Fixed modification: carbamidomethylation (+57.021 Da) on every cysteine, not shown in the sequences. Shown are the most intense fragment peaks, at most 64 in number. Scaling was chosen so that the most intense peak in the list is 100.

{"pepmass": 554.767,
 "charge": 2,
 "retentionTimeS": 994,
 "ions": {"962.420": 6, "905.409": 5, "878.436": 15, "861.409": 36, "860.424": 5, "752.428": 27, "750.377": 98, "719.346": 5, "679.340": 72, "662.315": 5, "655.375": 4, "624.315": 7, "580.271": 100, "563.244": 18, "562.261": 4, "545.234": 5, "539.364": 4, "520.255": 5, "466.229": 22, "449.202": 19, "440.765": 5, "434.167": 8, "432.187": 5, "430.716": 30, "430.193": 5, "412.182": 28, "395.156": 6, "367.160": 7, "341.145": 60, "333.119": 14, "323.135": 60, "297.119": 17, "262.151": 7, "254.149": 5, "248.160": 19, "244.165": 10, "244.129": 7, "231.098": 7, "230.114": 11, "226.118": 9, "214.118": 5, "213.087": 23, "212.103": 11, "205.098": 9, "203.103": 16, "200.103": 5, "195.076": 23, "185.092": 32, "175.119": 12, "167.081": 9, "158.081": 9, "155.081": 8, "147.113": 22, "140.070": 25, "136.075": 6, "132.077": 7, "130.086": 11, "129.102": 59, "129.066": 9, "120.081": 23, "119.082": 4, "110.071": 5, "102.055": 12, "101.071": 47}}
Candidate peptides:
1. ETQAVNW[+31.9898]TK [0.90]
Mods: dioxidation on W7
Calculated mass: 1107.5197 Da
Species: Homo sapiens
Labelled peaks: 101.071 (immonium Q), 102.055 (a1), 129.102 (y1-H2O), 130.086 (y1-NH3), 147.113 (y1), 200.103 (internal QA), 203.103 (a2), 212.103 (internal TQ-H2O), 213.087 (b2-H2O), 214.118 (internal VN), 230.114 (internal TQ), 231.098 (b2), 248.160 (y2), 333.119 (internal NW[+31.9898]), 341.145 (b3-H2O), 412.182 (b4-H2O), 430.193 (b4), 430.716 (y7-H2O^2), 432.187 (internal VNW[+31.9898]), 434.167 (internal NW[+31.9898]T), 449.202 (y3-NH3), 466.229 (y3), 562.261 (y4-H2O), 563.244 (y4-NH3), 580.271 (y4), 662.315 (y5-NH3), 679.340 (y5), 750.377 (y6), 860.424 (y7-H2O), 861.409 (y7-NH3), 878.436 (y7), 962.420 (b8)

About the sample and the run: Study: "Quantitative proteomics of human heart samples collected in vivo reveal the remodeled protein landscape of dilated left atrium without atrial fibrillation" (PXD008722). The sample was sourced from Homo sapiens. Sample details: material: right atrium biopsy; clinical group: mitral valve regurgitation; fraction: 8. Digestion of the proteins employed trypsin. Precursors were fragmented using HCD; instrument: Q Exactive.